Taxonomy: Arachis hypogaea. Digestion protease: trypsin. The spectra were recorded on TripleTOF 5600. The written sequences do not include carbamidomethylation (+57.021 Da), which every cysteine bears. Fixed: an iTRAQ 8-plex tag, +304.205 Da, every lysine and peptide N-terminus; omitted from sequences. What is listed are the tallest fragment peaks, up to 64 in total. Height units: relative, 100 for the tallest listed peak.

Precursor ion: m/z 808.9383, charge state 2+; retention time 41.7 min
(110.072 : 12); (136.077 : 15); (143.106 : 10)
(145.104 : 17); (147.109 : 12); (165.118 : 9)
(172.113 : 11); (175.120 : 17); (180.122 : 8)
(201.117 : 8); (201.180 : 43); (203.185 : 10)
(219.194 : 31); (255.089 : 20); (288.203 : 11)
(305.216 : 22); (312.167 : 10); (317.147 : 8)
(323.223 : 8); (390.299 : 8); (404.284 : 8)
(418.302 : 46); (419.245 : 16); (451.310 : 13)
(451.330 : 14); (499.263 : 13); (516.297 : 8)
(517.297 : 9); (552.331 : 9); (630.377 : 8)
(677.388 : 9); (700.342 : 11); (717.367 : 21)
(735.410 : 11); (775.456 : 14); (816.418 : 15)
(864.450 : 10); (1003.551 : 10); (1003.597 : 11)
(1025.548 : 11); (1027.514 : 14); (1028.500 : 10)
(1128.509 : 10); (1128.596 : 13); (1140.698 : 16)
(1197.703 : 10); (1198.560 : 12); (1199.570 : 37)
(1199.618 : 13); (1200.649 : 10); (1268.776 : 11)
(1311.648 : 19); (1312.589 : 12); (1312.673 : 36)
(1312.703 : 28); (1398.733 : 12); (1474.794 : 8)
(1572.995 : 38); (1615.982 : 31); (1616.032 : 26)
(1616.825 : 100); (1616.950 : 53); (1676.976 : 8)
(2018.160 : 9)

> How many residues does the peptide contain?
Peptide length = 11 residues.

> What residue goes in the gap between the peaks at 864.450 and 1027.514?
The peaks are 163.064 apart, matching tyrosine (Y) with residue mass 163.063.

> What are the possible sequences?
LATYFPSINMR, 99%

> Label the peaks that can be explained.
imm(Y) 136.077 | y1+ 175.120 | whole tag 305.216 | a1+ 390.299 | b1+ 418.302 | y6-NH3+ 700.342 | y6+ 717.367 | y7+ 864.450 | y8+ 1027.514 | b8+ 1197.703 | y10+ 1199.570

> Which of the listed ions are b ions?
b1 and b8.

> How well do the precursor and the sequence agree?
That is an error of -4.9 ppm, since the calculated m/z is 808.9422.

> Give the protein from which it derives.
O-fucosyltransferase family protein (Ahy_B09g094593, A0A444XBP1), residues 196 to 206.

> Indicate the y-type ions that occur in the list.
y1, y6, y7, y8 and y10.